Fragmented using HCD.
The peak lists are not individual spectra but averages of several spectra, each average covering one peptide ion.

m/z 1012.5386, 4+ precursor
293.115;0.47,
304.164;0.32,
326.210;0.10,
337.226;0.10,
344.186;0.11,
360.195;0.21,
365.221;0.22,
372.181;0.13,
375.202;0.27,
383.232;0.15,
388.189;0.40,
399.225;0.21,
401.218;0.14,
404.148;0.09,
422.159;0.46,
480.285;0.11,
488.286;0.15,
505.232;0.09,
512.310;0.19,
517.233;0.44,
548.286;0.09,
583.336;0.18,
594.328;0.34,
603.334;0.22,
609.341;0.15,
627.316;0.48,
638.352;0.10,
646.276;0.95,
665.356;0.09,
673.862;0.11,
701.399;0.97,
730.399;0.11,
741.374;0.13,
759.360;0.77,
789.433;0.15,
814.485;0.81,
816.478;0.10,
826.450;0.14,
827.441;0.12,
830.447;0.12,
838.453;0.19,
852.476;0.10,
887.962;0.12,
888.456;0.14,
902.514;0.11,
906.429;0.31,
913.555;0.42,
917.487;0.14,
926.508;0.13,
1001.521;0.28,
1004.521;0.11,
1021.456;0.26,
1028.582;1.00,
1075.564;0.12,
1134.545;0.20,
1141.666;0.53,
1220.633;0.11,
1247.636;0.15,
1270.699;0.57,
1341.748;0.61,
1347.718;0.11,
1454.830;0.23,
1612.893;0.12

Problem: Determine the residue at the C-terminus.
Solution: It is arginine (R).

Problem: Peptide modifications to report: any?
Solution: Yes, the following: cyclisation to pyroglutamate on Q1.

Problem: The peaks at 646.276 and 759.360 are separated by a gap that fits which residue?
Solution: The two peaks differ by 113.084; this matches leucine or isoleucine (L/I), residue mass 113.084.

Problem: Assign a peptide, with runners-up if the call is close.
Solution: Q[-17.0265]LYEELFDLLLPHLEALQQSASALAELDVLVNLAER
Estimated confidence: almost certain

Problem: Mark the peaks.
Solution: 293.115 = YE internal, 304.164 = y2, 360.195 = a3, 372.181 = EEL internal, 375.202 = y3, 388.189 = b3, 404.148 = YEE-H2O internal, 422.159 = YEE internal, 488.286 = y4, 505.232 = ELFD internal, 517.233 = b4, 548.286 = PHLEA internal, 646.276 = b5, 701.399 = y6, 759.360 = b6, 814.485 = y7, 906.429 = b7, 913.555 = y8, 1021.456 = b8, 1028.582 = y9, 1134.545 = b9, 1141.666 = y10, 1247.636 = b10, 1270.699 = y11, 1341.748 = y12, 1454.830 = y13, 1612.893 = y15